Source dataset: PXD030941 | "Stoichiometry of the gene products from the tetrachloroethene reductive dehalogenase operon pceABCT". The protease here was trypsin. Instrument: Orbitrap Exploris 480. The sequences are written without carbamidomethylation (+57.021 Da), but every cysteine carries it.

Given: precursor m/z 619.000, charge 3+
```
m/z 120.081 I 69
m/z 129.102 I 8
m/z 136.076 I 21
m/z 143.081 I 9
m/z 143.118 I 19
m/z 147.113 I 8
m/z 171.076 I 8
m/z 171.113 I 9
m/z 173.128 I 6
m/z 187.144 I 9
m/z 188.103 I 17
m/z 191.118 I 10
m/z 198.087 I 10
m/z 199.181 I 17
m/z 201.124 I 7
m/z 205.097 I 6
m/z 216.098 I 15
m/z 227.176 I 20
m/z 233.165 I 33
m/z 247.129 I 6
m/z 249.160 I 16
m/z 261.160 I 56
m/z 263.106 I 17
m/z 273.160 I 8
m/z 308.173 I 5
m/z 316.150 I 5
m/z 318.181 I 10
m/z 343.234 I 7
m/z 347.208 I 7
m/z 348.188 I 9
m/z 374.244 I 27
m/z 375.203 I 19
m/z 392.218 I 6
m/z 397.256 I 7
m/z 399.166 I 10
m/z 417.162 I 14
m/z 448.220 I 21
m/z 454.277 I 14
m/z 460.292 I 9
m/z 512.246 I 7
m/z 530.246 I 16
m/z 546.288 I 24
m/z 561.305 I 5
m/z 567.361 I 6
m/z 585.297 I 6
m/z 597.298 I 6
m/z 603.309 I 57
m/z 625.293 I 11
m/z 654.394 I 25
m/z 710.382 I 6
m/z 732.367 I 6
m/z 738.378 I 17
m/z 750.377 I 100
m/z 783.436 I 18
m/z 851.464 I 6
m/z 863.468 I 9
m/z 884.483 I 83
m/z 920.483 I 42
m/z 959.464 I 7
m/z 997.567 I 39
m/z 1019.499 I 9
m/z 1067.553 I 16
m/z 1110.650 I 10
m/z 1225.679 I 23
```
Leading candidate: NTISDVDLITESLGHIK [99%]
PTMs: none
Calculated mass: 1853.9735 Da
Explained intensity: 28%
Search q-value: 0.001
Precursor neutral mass: 1853.978 Da
Fragment ions:
ion	m/z
y1	147.113
y3	397.256
y4	454.277
y5	567.361
y6	654.394
y7	783.436
y7^2	392.218
y8	884.483
y9	997.567
y10	1110.650
y11	1225.679
b2	216.098
y1-18	129.102
b2-18	198.087
a2	188.103
int(LGH)	308.173
int(ISD)	316.150
int(SDVD)	417.162